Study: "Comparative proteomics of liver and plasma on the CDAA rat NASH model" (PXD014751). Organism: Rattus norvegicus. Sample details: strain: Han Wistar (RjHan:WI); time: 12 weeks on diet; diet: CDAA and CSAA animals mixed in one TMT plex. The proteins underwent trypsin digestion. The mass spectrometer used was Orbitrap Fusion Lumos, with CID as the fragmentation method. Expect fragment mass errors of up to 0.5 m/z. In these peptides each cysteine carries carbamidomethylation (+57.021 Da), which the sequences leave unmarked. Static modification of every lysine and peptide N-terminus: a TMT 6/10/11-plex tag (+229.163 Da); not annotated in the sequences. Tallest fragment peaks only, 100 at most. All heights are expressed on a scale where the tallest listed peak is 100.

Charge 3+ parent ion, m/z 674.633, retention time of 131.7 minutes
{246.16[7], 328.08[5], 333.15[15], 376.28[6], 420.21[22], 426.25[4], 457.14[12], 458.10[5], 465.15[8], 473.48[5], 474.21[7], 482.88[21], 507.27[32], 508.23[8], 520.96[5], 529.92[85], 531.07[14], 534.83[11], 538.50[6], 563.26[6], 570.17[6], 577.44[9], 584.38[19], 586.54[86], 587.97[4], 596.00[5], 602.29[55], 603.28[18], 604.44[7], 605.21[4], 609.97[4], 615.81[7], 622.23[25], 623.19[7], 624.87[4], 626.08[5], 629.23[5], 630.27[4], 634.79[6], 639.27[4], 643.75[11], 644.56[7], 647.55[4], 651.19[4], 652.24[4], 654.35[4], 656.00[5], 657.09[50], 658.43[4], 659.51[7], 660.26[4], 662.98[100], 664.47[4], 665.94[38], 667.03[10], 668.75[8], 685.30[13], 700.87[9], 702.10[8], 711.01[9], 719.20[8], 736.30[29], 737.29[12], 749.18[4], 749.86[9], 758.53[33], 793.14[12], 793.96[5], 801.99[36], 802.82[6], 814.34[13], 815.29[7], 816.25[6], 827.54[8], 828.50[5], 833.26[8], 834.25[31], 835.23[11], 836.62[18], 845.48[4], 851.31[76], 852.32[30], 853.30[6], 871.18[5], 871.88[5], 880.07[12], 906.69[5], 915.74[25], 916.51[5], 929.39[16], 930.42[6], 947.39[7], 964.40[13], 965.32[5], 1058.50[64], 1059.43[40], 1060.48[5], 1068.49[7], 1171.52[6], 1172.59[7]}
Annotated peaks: 246.16 = y2; 333.15 = y3; 420.21 = y4; 426.25 = y8²⁺; 482.88 = y9²⁺; 507.27 = y5; 508.23 = y5 isotope; 529.92 = b7²⁺; 577.44 = b8-H2O²⁺; 584.38 = b3-H2O; 586.54 = b8²⁺; 602.29 = b3; 603.28 = b3 isotope; 622.23 = y6; 623.19 = y6 isotope; 643.75 = b9²⁺; 700.87 = b10²⁺; 711.01 = y13²⁺; 736.30 = y7; 737.29 = y7 isotope; 758.53 = b11²⁺; 801.99 = b12²⁺; 814.34 = b5; 815.29 = b5 isotope; 836.62 = b13-H2O²⁺; 851.31 = y8; 852.32 = y8 isotope; 880.07 = b14-H2O²⁺; 929.39 = b6; 930.42 = b6 isotope; 964.40 = y9; 965.32 = y9 isotope; 1058.50 = b7; 1059.43 = b7 isotope; 1171.52 = b8
Peptide matches: {"WDAPDDELDNDSSSAR": "99%"}
Mods: only the fixed ones | Elemental formula: C80[13C]4H125N22[15N]O35 | Theoretical neutral mass: 2020.8813 Da | Explained intensity: 58% | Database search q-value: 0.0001 | Measured neutral mass: 2020.877 Da | Order taken from the database: W1-A3, P4-D5, A15-R16